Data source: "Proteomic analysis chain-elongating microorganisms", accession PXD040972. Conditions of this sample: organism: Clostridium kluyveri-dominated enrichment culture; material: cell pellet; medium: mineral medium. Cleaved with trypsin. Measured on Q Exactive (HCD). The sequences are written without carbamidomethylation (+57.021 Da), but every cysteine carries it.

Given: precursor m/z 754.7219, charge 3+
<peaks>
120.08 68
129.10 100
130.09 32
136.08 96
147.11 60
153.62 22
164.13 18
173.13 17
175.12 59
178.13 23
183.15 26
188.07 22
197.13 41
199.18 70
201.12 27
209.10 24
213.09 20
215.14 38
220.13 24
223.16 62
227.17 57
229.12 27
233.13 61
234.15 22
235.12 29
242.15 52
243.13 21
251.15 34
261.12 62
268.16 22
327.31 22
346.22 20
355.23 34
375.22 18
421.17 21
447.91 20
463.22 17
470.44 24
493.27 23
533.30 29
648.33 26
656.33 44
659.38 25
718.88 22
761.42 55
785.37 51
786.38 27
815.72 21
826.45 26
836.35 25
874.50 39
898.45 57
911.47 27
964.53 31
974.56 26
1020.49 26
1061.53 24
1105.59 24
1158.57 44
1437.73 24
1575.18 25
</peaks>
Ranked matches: {"KVYEQLIETPYIEYSATSK": "99%"}
Calculated monoisotopic mass: 2261.1467 Da | Mass error: -1.3 ppm | Backbone bonds with an ion: 11 of 18 | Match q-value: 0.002 | Order not fixed by the main ion series: K1-Q5, E8-T9, S15-T17
Annotated peaks: y1-H2O 129.10, immonium Y 136.08, y1 147.11, y8 898.45, b6 761.42, y7 785.37, y10 1158.57, y6 656.33, b7 874.50, QLI internal 355.23, y1-NH3 130.09, b5 648.33, y9 1061.53, y5 493.27, y2 234.15, YEQ internal 421.17